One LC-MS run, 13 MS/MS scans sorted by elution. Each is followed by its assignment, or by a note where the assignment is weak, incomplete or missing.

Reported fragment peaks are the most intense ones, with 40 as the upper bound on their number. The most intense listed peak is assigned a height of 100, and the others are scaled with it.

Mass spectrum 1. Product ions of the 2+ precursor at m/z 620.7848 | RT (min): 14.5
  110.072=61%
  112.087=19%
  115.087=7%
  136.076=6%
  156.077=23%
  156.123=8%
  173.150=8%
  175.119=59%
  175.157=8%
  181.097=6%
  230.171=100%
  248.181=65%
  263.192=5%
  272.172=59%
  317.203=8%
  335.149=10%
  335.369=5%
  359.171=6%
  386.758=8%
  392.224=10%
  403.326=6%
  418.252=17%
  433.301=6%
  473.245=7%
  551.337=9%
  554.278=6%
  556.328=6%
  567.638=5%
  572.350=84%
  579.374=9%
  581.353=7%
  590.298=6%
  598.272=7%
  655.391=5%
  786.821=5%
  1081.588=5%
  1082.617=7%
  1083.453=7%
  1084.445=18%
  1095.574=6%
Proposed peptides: unidentified

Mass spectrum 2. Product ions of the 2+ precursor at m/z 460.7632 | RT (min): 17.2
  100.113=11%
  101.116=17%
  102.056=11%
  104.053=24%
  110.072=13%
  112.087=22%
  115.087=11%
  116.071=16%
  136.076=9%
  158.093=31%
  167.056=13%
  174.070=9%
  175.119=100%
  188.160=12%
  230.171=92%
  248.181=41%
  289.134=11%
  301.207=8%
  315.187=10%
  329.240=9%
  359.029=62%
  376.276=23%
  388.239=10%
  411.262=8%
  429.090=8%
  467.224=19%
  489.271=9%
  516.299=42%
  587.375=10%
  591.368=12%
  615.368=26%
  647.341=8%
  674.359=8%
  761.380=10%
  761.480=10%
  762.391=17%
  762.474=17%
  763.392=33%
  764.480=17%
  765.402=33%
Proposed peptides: {"[+229.1629]-AGASVMR": "likely, 70%"}
Fragment ions:
imm M 104.053
imm R-NH3 112.087
y1-NH3 158.093
y1 175.119
tag ion 230.171
y2-NH3 289.134
b1 301.207
b3-H2O 411.262
b4 516.299
a5 587.375
b5 615.368

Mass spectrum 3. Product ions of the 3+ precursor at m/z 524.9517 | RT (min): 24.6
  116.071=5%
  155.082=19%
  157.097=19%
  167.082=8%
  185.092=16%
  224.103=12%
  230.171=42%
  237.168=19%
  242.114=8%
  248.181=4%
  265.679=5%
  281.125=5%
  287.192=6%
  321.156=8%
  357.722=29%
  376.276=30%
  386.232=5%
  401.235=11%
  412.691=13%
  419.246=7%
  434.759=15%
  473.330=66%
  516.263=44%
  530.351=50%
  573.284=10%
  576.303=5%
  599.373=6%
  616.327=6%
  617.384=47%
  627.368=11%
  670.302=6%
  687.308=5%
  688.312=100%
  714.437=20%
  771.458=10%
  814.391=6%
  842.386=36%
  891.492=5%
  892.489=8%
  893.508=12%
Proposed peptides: no peptide assigned

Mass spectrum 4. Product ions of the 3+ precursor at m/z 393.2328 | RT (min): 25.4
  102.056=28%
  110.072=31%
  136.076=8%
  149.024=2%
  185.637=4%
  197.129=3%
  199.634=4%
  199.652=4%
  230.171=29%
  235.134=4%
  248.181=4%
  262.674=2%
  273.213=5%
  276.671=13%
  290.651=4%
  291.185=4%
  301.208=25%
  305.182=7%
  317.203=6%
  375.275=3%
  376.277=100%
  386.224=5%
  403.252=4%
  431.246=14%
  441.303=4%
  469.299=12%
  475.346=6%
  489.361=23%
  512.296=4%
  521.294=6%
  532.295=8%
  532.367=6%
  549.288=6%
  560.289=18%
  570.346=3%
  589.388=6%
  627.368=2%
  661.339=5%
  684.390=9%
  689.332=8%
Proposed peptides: {"[+229.1629]-GGTDELK[+229.1629]": "possible, 45%"}
Fragment ions:
imm E 102.056
tag ion 230.171
y1 376.277
y2 489.361
a4 532.295
b4 560.289
a5 661.339
b5 689.332

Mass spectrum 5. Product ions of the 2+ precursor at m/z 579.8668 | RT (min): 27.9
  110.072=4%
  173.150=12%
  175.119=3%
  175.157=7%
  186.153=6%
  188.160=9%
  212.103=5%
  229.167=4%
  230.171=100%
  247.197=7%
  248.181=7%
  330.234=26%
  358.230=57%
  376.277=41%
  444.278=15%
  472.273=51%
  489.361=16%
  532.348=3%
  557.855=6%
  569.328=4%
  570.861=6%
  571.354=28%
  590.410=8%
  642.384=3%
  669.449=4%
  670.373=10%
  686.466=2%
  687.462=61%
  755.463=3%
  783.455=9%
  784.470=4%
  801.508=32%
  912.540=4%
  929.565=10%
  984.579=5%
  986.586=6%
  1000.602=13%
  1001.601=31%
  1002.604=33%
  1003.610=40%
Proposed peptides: no peptide assigned

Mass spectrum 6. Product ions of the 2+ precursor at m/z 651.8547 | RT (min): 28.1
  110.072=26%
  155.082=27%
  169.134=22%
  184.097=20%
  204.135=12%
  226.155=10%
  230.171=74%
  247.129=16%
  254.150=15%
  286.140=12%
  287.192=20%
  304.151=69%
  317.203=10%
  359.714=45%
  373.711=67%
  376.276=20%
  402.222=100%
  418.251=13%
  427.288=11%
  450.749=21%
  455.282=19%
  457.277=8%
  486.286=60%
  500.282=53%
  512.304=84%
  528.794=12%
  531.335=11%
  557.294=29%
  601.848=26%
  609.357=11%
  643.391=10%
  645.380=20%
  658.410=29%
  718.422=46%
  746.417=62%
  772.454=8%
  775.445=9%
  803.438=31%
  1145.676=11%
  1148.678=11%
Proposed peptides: no reliable match

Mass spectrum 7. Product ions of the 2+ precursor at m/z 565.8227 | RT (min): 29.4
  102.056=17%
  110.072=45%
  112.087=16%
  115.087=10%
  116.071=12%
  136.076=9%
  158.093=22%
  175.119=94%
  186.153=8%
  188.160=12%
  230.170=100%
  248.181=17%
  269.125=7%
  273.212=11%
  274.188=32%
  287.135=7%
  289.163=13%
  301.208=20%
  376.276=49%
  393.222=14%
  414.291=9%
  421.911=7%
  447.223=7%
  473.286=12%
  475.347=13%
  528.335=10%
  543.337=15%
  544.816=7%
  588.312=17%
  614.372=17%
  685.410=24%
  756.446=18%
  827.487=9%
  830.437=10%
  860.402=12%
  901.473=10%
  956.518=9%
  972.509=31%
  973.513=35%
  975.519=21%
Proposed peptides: {"[+229.1629]-ALEAAAAER": "confident, 98%"}
Modified residues: a TMT 6/10/11-plex tag on the N-terminus | Chemical formula: C45[13C]4H84N13[15N]O16 | Bond coverage: 8 of 8
Fragment ions:
imm E 102.056
imm R-NH3 112.087
y1-NH3 158.093
y1 175.119
tag ion 230.170
a1 273.212
y2-NH3 287.135
b1 301.208
b2 414.291
b3 543.337
y6 588.312
b4 614.372
b5 685.410
b6 756.446
b7 827.487
y8 830.437
b8 956.518

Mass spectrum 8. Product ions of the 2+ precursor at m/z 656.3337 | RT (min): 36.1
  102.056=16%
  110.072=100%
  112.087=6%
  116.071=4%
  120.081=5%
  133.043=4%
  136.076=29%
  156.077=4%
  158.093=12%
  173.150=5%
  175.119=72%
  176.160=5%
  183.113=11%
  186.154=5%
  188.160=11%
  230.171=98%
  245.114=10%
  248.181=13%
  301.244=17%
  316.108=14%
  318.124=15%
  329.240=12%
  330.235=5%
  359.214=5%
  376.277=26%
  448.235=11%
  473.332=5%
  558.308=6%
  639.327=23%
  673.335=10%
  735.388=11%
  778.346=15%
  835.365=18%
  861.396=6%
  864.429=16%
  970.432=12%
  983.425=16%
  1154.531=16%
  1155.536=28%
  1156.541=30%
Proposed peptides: {"[+229.1629]-VYNEEIC[+57.0215]R": "possible, 50%"}
Fragment ions:
imm E 102.056
imm R-NH3 112.087
imm C(cam) 133.043
imm Y 136.076
y1-NH3 158.093
y1 175.119
tag ion 230.171
a1 301.244
y2-NH3 318.124
b1 329.240
y3 448.235
b4 735.388
b5 864.429
y7 983.425

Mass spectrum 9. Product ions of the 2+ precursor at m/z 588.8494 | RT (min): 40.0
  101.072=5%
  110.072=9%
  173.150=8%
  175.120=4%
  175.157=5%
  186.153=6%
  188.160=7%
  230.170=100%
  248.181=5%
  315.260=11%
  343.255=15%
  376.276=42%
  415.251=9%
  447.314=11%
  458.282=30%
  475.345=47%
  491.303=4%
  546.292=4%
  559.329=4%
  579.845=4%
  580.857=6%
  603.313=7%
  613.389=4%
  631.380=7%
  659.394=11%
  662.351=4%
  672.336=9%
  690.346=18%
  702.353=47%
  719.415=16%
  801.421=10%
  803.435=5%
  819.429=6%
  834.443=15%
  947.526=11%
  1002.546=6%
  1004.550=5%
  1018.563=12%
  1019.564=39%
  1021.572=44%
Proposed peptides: no confident match

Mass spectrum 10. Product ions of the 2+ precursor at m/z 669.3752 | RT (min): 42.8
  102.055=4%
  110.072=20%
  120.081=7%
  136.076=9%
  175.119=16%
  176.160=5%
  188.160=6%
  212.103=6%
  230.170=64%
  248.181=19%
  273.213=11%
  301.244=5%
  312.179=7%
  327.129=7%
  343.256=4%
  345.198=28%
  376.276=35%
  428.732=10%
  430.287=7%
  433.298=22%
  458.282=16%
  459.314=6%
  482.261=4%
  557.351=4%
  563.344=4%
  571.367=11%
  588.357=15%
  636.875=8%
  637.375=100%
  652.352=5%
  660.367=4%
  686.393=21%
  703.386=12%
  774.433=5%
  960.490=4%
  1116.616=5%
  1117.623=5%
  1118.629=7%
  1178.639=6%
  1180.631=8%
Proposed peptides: none found

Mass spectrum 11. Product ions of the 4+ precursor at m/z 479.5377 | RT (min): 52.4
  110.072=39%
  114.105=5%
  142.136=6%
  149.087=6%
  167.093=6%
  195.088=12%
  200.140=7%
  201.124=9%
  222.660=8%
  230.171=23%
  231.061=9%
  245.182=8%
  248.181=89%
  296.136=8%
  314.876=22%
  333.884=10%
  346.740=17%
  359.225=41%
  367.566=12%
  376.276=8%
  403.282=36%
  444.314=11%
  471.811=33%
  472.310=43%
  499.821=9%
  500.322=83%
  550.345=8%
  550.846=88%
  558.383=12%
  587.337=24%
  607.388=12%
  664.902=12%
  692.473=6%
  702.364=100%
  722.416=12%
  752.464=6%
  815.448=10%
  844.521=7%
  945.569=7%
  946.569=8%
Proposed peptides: unidentified

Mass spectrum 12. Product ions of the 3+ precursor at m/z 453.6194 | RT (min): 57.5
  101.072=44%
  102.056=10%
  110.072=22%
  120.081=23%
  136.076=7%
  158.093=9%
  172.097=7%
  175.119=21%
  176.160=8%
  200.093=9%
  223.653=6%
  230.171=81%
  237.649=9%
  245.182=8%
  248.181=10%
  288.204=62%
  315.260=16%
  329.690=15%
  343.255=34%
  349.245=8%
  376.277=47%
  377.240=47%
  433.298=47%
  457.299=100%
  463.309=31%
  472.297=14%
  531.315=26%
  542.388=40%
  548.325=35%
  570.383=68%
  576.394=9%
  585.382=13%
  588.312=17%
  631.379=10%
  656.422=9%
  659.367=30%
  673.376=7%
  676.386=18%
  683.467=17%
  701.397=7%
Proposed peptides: unidentified

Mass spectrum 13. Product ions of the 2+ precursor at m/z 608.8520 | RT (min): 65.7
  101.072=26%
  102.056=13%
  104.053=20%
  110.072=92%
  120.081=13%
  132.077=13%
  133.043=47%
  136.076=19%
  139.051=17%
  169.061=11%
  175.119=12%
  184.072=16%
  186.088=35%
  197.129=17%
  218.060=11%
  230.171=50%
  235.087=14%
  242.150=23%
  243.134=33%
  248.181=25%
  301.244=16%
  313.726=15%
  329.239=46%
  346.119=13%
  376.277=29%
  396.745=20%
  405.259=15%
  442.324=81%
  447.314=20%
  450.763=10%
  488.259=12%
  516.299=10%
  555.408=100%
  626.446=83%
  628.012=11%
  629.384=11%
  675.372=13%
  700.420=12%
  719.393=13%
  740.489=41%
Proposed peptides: {"[+229.1629]-VIIANC[+57.0215]GQL": "likely, 75%"}
Fragment ions:
imm Q 101.072
imm C(cam) 133.043
tag ion 230.171
y2-H2O 242.150
y2-NH3 243.134
a1 301.244
b1 329.239
internal ANC[+57.0215] 346.119
b2 442.324
b3 555.408
b4 626.446
b5 740.489

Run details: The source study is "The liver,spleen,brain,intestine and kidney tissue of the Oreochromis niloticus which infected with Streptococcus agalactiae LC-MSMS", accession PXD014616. The specimen is from Oreochromis niloticus niloticus. The sample was digested using trypsin. Instrument: Q Exactive; fragmentation: HCD.